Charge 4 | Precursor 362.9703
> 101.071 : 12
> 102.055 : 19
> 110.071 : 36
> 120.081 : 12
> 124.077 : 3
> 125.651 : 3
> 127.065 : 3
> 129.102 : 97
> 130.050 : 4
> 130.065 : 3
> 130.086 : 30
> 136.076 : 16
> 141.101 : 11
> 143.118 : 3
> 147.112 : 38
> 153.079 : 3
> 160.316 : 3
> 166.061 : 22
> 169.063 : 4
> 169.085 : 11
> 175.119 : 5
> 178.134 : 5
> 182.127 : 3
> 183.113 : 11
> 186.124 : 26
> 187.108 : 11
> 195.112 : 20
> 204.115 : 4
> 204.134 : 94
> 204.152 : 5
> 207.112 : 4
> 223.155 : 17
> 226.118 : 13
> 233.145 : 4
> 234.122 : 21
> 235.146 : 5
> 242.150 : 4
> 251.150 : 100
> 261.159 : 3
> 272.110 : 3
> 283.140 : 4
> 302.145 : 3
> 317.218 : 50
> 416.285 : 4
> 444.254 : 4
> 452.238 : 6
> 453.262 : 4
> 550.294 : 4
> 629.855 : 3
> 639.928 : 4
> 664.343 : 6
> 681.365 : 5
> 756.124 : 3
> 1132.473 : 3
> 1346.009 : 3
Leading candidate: LHLEGNKLQVLGK
Chance of being right: 0.99
Modified residues: none | Calculated mass: 1447.8511 Da | Precursor error: +0.7 ppm | Matched intensity: 70% | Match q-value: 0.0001 | Neutral mass: 1447.852 Da | Residues whose order the peaks leave open: L1-H2, L3-G5, K7-L8
Assigned peaks:
  251.150 b2
  129.102 y1-18
  204.134 y2
  317.218 y3
  147.112 y1
  110.071 imm(H)
  130.086 y1-17
  186.124 y2-18
  102.055 imm(E)
  223.155 a2
  101.071 imm(Q)
  187.108 y2-17
  664.343 b6
  453.262 b8(2+)
  444.254 b8-18(2+)
  416.285 y4
  242.150 internal LQ
  550.294 b5

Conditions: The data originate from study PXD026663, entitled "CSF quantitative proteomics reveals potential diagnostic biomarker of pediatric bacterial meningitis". Material from Homo sapiens was analysed. Sample details: material: cerebrospinal fluid. The protein sample was treated with trypsin for digestion. Analysis was carried out on Q Exactive. These are deconvoluted peaks, so an ion of higher charge, the precursor included, can appear at its 1+ m/z.